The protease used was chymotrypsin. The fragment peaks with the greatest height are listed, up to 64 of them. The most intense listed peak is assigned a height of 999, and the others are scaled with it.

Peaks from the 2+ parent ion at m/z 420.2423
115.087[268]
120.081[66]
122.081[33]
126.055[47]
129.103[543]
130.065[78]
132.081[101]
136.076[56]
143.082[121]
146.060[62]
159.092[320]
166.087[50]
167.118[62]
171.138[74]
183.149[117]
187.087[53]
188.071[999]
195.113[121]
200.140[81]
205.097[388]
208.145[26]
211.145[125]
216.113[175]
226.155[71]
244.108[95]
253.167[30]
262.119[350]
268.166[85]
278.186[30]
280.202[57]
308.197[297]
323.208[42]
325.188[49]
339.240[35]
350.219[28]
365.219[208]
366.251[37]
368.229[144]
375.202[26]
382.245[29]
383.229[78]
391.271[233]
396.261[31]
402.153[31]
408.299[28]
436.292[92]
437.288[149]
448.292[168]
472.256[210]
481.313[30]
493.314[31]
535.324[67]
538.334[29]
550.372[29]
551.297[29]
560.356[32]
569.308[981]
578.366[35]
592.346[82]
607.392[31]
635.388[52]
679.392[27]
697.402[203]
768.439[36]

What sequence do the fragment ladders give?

At charge 2+, a precursor m/z of 420.2423 gives a neutral mass of 838.470 Da.

y series read C-terminus first; origin at water plus a proton (19.018):
y1 205.097: +186.079 = W
y2 262.119: +57.022 = G
y3 375.202: +113.083 = L/I
y4 472.256: +97.054 = P
y5 569.308: +97.052 = P
y6 697.402: +128.094 = K
y7 768.439: +71.037 = A
Delta mass, final y ion to intact peptide (MH+): 71.04 = A

b ladder, starting at 1.007 for a proton, read from the N-terminus:
b2 143.082: +142.075 = maybe A + A
b4 368.229: +225.147 = perhaps K + P (order unknown)
b6 578.366: +210.137 = perhaps L/I + P (order unknown)
b7 635.388: +57.022 = G
Gap from the last b ion to MH+ - H2O: 186.08 = W

We match the spectrum to AAKPPLGW, calculated mass 838.470 Da. Caveat: nothing in these steps tells L from I.

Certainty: confident, 99%
Interpreted peaks: 205.097 y1+, 262.119 y2+, 375.202 y3+, 472.256 y4+, 569.308 y5+, 697.402 y6+, 768.439 y7+, 143.082 b2+, 368.229 b4+, 578.366 b6+, 635.388 b7+, 187.087 y1-H2O+, 244.108 y2-H2O+, 253.167 b3-H2O+, 350.219 b4-H2O+, 560.356 b6-H2O+, 115.087 a2+, 550.372 a6+, 607.392 a7+, 268.166 PLG internal, 308.197 PPL internal, 323.208 KPP internal, 365.219 PPLG internal, 436.292 KPPL internal, 159.092 imm(W)